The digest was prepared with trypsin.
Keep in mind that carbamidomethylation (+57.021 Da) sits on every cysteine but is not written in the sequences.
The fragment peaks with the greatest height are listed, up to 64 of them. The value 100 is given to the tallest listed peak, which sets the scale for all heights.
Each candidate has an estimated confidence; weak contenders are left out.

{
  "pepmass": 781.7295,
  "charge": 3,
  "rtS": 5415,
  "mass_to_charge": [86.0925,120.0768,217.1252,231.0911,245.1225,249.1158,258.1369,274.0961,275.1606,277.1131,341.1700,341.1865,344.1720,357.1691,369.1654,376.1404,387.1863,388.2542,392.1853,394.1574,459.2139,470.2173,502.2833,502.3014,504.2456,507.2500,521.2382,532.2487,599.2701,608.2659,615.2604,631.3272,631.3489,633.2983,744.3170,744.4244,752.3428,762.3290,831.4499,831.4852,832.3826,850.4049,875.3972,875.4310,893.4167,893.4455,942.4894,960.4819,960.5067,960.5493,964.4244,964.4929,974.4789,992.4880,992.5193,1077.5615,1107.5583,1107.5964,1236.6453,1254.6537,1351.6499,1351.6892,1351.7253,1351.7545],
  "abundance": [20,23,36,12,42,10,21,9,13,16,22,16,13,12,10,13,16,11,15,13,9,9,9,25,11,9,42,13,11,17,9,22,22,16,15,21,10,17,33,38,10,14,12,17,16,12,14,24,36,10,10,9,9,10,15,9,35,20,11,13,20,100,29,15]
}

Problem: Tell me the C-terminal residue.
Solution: The residue is lysine (K).

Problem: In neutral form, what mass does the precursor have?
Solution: First m/z − 1.00728, then × 3: 2342.167 Da.

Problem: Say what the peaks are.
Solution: 388.25 y_3 +IQK | 502.30 y_4 +N | 631.35 y_5 +E | 744.42 y_6 +I | 831.45 y_7 +S | 960.51 y_8 +E | 1107.56 y_9 +F | 1254.65 y_10 +F | 1351.69 y_11 +P | 387.19 b_4 | 893.42 b_8 | 992.49 b_9 +V | 942.49 y_8-H2O | 1236.65 y_10-H2O | 532.25 b_5-H2O | 633.30 b_6-H2O | 762.33 b_7-H2O | 875.43 b_8-H2O | 974.48 b_9-H2O | 964.49 a_9 | 394.16 internal YTE | 521.24 internal PFFE | 608.27 internal PFFES

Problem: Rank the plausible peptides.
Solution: ESGIYTEIVPFFESIENIQK (firm, 99%)

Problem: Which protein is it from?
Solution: GMP synthase [glutamine-hydrolyzing] (guaA, A0AAD1G4B1, Helicobacter pylori), residues 21 to 40.

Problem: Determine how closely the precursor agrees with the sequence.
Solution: Referenced to the computed m/z of 781.7300, the error is -0.6 ppm.

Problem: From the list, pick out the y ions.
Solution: y3, y4, y5, y6, y7, y8, y9, y10 and y11.

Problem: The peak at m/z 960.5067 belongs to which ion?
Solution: m/z 960.5067 is labelled y_8, which refers to the last 8 residues (ESIENIQK), charge 1+.